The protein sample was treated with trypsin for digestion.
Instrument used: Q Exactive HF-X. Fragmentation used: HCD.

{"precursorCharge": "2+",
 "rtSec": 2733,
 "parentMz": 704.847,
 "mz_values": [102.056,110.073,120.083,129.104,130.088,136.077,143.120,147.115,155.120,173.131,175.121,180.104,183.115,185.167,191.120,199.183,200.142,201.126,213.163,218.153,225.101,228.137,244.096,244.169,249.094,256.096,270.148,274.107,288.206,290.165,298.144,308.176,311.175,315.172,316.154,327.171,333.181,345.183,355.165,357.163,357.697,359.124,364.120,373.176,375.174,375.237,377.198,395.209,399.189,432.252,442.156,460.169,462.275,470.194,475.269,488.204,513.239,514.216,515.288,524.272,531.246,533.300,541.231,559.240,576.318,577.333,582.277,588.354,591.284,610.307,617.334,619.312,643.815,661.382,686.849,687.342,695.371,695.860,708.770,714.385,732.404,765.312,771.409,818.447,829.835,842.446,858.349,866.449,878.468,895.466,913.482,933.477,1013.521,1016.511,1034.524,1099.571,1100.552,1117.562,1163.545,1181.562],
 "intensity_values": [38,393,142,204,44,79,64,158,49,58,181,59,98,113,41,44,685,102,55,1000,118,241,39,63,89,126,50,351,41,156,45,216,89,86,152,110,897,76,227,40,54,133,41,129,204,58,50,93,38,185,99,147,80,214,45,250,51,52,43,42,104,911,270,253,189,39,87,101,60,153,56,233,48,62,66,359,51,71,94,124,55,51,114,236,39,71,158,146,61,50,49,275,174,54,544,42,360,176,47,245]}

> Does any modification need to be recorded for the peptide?
Yes. Mods: oxidation on M3.

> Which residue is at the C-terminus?
R, arginine.

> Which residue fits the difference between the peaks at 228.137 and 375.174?
The gap is 147.037, which matches methionine (M) with oxidation, residue mass 147.035.

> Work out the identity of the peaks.
y1 +R at 175.121, y2 +L at 288.206, y3 +S at 375.237, y4 +S at 462.275, y5 +N at 576.318, y7 +LE at 818.447, y8 +D at 933.477, y9 +T at 1034.524, y10 +M(+15.99) at 1181.562, y10(2+) at 591.284, b2 +NL at 228.137, b3 +M(+15.99) at 375.174, y9-H2O at 1016.511, y10-CH4SO at 1117.562, y10-H2O at 1163.545, y10-H2O(2+) at 582.277, b3-CH4SO at 311.175, b3-H2O at 357.163, a2 at 200.142, M(+15.99)TD internal at 364.120, imm(E) at 102.056

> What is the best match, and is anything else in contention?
{"NLM(+15.99)TDLENSSLR": "secure, 99%"}

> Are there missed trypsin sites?
None.

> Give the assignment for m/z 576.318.
Ion: y5. m/z: 576.318. Corresponds to the last 5 residues (NSSLR), charge 1+.

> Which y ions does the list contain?
y1, y2, y3, y4, y5, y7, y8, y9 and y10.

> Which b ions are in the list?
b2 and b3.